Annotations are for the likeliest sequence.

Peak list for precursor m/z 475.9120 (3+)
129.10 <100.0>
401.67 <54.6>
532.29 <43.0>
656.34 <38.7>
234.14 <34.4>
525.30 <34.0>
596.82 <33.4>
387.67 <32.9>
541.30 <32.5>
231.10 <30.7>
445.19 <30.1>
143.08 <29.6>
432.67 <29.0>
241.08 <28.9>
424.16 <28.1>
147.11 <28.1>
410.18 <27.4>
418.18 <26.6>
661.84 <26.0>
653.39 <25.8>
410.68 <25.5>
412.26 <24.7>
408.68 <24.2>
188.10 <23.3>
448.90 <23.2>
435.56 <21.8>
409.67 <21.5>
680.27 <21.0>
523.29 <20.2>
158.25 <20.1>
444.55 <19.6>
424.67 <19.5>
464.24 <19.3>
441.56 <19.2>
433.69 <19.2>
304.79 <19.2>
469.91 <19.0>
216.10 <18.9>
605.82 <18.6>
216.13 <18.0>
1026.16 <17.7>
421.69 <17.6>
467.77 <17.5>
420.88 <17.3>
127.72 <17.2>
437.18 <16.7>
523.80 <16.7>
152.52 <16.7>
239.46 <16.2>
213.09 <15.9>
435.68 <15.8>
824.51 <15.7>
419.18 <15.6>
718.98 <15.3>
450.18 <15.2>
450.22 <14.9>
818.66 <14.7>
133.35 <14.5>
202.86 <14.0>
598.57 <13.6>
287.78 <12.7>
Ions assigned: 147.11 is y1 +K; 234.14 is y2 +S; 525.30 is y4 +YK; 653.39 is y5 +K; 412.26 is y7++ +GL; 541.30 is y9++ +EE; 605.82 is y10++ +E; 656.34 is y11++ +T; 216.10 is b2 +NT; 129.10 is y1-H2O; 216.13 is y2-H2O; 467.77 is y8-H2O++; 532.29 is y9-H2O++; 596.82 is y10-H2O++; 188.10 is a2; 469.91 is prec-H2O+++
Top hit: NTEEEGLKYKSK
How sure: secure
Modified residues: none
Elemental formula: C61H100N16O23
Calculated monoisotopic mass: 1424.7147 Da
Precursor error: -0.4 ppm
Explained intensity: 35%
Cleavages seen: 8 of 11
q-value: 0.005

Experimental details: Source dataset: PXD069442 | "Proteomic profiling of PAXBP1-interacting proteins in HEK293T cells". The origin of the sample is Homo sapiens. Sample conditions: strain: HEK293T; material: cells; extract: in-gel tryptic digest of gel slices. The protein sample was treated with trypsin for digestion. Acquisition: HCD on Orbitrap Fusion.